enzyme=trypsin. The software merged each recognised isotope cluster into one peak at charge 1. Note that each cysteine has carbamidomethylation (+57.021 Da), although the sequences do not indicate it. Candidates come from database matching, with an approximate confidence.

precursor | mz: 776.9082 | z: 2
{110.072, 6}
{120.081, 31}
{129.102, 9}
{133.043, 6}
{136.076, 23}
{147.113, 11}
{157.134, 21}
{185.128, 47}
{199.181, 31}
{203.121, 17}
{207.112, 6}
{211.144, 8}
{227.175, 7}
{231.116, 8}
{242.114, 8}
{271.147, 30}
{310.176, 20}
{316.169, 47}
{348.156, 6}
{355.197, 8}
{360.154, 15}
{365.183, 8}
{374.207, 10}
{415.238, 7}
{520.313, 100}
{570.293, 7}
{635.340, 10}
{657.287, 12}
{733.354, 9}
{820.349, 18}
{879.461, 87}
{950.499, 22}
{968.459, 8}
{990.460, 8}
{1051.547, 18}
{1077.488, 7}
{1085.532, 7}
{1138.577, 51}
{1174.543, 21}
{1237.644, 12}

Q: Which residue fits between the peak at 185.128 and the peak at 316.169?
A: The interval measures 131.041 and matches methionine (M), residue mass 131.040.

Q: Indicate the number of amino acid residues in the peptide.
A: Residue count: 14.

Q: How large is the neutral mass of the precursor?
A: Neutral mass: 1551.802 Da; formula: (m/z − 1.00728) × 2.

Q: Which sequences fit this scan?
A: ALMVSTAPFDPLYK, probability 0.99

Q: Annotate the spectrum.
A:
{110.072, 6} unknown
{120.081, 31} imm. F
{129.102, 9} y1-H2O
{133.043, 6} unknown
{136.076, 23} imm. Y
{147.113, 11} y1
{157.134, 21} a2
{185.128, 47} b2
{199.181, 31} unknown
{203.121, 17} int. MV-CO
{207.112, 6} unknown
{211.144, 8} int. PL
{227.175, 7} unknown
{231.116, 8} int. MV
{242.114, 8} unknown
{271.147, 30} unknown
{310.176, 20} y2
{316.169, 47} b3
{348.156, 6} unknown
{355.197, 8} unknown
{360.154, 15} int. PFD
{365.183, 8} unknown
{374.207, 10} int. PLY
{415.238, 7} b4
{520.313, 100} y4
{570.293, 7} int. PFDPL
{635.340, 10} y5
{657.287, 12} unknown
{733.354, 9} int. PFDPLY
{820.349, 18} unknown
{879.461, 87} y7
{950.499, 22} y8
{968.459, 8} unknown
{990.460, 8} unknown
{1051.547, 18} y9
{1077.488, 7} unknown
{1085.532, 7} unknown
{1138.577, 51} y10
{1174.543, 21} unknown
{1237.644, 12} y11

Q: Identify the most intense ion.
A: The annotation at m/z 520.313 is y4, which stands for the last 4 residues (PLYK), charge 1+.

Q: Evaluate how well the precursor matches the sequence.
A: Calculation gives m/z 776.9076, hence an error of +0.7 ppm.

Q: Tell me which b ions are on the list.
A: b2, b3 and b4.